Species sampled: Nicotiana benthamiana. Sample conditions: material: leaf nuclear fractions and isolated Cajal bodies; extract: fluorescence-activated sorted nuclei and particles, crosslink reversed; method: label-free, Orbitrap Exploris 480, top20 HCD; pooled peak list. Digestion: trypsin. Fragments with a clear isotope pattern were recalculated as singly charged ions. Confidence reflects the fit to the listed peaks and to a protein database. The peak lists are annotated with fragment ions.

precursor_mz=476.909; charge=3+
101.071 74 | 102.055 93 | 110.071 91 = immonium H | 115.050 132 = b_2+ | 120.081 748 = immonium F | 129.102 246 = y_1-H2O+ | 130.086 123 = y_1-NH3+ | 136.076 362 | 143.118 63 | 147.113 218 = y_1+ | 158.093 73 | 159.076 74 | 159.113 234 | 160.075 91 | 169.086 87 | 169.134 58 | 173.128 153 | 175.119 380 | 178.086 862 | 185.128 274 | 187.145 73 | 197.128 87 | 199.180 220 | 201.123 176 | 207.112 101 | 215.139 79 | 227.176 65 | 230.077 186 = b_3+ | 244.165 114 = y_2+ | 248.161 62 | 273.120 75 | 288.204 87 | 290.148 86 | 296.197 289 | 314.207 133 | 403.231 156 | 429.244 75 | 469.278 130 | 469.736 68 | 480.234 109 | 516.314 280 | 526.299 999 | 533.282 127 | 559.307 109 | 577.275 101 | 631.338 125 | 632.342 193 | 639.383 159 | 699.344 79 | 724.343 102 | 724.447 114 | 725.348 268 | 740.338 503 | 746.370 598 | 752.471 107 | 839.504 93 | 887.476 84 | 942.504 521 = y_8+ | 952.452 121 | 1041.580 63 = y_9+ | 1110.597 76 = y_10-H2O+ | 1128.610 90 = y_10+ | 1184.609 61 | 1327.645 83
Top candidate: GGDASVN[Deamidated]SVHLFPK
Posterior probability: 95%
Mods: deamidation on N7
Matched intensity: 22%
Cleavages seen: 7 of 13
Measured neutral mass: 1427.705 Da
Order taken from the database: N7-F12